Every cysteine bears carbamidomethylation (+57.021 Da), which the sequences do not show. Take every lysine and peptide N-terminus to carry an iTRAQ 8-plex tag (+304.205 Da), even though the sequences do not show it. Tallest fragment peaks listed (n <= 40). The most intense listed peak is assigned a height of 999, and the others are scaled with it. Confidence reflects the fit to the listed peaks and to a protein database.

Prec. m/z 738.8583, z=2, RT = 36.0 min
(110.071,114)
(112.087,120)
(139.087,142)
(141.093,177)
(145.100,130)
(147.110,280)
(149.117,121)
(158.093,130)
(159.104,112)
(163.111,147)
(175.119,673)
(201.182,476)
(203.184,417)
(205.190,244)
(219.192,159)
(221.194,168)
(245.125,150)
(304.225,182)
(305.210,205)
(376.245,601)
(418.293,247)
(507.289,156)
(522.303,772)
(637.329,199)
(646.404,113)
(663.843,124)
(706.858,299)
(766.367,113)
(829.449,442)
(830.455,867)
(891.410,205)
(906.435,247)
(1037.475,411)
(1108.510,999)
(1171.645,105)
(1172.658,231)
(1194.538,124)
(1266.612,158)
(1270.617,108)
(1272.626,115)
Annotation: 175.119 [y1]; 522.303 [y4]; 637.329 [y5]; 766.367 [y6]; 376.245 [b1]; 507.289 [b2]; 158.093 [y1-NH3]; 245.125 [y2-NH3]; 906.435 [y8-CH4SO]; 1037.475 [y9-CH4SO]; 891.410 [b6-CH4SO]; 706.858 [parent-CH4SO++]; 112.087 [Imm-R-NH3]; 305.210 [tag ion]
Best hit: AMGM(ox)EDFISR
Posterior probability: 0.95
Chemical formula: C55[13C]7H101N16[15N]O20S2
Mass error: -2.4 ppm
Backbone bonds with an ion: 6 of 9
Precursor neutral mass: 1475.702 Da
Residues the ladder does not order: G3-M4, F7-S9

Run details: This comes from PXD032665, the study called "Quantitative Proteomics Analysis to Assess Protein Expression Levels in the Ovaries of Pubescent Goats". Taxon: Capra hircus. Conditions of this sample: strain: Anhui white goat; material: ovary; itraq mix: prepubertal and pubertal ovaries. Proteins were subjected to digestion with trypsin. Mass spectrometer used: Q Exactive HF.